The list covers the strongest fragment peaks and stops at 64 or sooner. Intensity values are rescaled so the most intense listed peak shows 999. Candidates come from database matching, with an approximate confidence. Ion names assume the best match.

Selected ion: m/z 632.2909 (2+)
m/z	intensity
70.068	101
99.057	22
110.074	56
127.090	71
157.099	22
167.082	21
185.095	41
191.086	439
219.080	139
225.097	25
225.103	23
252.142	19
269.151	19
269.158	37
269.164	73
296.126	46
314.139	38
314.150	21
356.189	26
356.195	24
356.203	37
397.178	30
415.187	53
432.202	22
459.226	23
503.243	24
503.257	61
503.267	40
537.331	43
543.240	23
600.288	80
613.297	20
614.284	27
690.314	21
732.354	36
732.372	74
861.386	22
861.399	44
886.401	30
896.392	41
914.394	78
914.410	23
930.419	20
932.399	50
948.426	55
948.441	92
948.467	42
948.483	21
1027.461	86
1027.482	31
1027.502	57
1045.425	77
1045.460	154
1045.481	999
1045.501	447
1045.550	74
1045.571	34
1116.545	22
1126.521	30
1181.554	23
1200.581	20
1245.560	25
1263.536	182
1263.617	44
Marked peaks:
m/z 269.158: y2
m/z 356.195: y3
m/z 503.257: y4
m/z 732.372: y6
m/z 861.399: y7
m/z 948.441: y8
m/z 1045.501: y9
m/z 1116.545: y10
m/z 219.080: b2
m/z 614.284: y5-NH3
m/z 930.419: y8-H2O
m/z 1027.482: y9-H2O
m/z 191.086: a2
m/z 600.288: parent-CH4SO(2+)
m/z 543.240: int PSETQ
m/z 690.314: int PSETQF
m/z 70.068: imm(P)
m/z 110.074: imm(H)
Proposed peptide: M(+15.99)APSETQFSHL
Match probability: 0.99
Not ruled out: none
PTMs: oxidation on M1
Elemental formula: C54H82N14O19S
Mass error: +5.6 ppm
Share of listed intensity explained: 37%
Backbone bonds with an ion: 8 of 10
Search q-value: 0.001
Protein: Germinal center-associated signaling and motility protein (GCSAM, Q8N6F7)
Residues: 168-178
Protein's organism: Homo sapiens
Observed mass: 1262.567 Da

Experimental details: Source organism: Homo sapiens. Non-denaturing cell lysis, MHC class I immunoaffinity purification with pan-HLA class I antibody W6/32, acid elution of peptides, fractionation into 9 peptide pools per line; DDA on a SCIEX TripleTOF 5600+. Conditions of this sample: strain: LCL 721.220; material: B-lymphoblast cell line; genotype: HLA-B*44:05 with tapasin; extract: MHC class I immunoaffinity purified peptides, acid eluted; fraction: 6. Digestion: none; peptides measured without protease treatment. MS instrument: TripleTOF 5600.